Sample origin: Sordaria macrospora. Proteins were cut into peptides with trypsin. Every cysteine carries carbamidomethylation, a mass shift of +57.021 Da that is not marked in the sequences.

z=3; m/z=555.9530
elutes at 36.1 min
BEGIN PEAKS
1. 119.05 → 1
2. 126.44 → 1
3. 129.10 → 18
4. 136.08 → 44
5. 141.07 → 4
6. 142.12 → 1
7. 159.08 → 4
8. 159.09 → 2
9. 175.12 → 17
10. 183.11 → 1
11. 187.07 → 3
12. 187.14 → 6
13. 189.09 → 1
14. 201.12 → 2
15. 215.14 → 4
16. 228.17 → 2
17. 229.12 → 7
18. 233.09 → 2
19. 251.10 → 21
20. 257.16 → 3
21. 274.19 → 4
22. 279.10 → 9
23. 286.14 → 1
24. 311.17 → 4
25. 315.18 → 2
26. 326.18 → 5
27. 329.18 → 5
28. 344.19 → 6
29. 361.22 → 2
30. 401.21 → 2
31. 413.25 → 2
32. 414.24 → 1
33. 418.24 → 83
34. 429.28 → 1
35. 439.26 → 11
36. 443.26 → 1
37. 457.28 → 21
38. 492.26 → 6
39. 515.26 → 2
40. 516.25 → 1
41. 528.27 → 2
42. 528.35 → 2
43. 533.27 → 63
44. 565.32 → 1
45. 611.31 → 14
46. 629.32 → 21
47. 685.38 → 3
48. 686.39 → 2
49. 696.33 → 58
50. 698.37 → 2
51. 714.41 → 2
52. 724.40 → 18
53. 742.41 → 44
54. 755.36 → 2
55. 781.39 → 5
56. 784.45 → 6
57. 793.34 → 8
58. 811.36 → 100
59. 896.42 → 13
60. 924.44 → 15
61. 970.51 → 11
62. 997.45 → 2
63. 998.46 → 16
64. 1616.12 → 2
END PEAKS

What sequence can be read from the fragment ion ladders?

The precursor at m/z 555.9530 with charge 3+ has a neutral mass of 1664.837 Da.

y series, C-terminal residue first, counted from water plus a proton (19.018):
y1 175.12: +156.10 = R
y2 274.19: +99.07 = V
y3 361.22: +87.03 = S
y4 418.24: +57.02 = G
y5 533.27: +115.03 = D
y6 696.33: +163.06 = Y
y7 811.36: +115.03 = D
y8 924.44: +113.08 = L/I
The whole peptide (MH+) lies 741.40 above the last y ion, matching a gap, left open

Starting from a proton (1.007), the b series reads from the N-terminus:
b(n) 187.07: +186.06 = a gap that fits W, or A + D, or E + G (order open)
b(n) 286.14: +99.07 = V
b(n) 414.24: +128.10 = K
b(n) 528.27: +114.03 = maybe N, or G + G
b(n) 629.32: +101.05 = T
b(n) 742.41: +113.09 = L/I
b(n) 970.51: +228.10 = a gap that fits D + L/I, or E + V, or M + P, or N + N (order open)

The steps fix <gap 186.06>VK<gap 114.03>TLLDYDGSVR, where a mass stands for residues that they leave open. L = Leu or Ile.

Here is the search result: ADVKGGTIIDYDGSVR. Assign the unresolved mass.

186.06 Da is AD, whose residues add up to 186.064.
114.03 Da is GG, whose residues add up to 114.043.
Calculated mass 1664.837 Da; observed 1664.837 Da.

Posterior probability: 99%
Identified fragments: 136.08 imm Y, 159.08 a2+, 175.12 y1+, 187.07 b2+, 187.14 internal TI-CO, 201.12 internal ID-CO, 215.14 internal TI, 228.17 internal VK, 229.12 internal ID, 251.10 internal DY-CO, 257.16 y2-NH3+, 274.19 y2+, 279.10 internal DY, 286.14 b3+, 329.18 internal GGTI, 344.19 y3-NH3+, 361.22 y3+, 401.21 y4-NH3+, 414.24 b4+, 418.24 y4+, 515.26 y5-H2O+, 516.25 y5-NH3+, 528.27 b6+, 533.27 y5+, 611.31 b7-H2O+, 629.32 b7+, 696.33 y6+, 714.41 a8+, 724.40 b8-H2O+, 742.41 b8+, 793.34 y7-H2O+, 811.36 y7+, 924.44 y8+, 970.51 b10+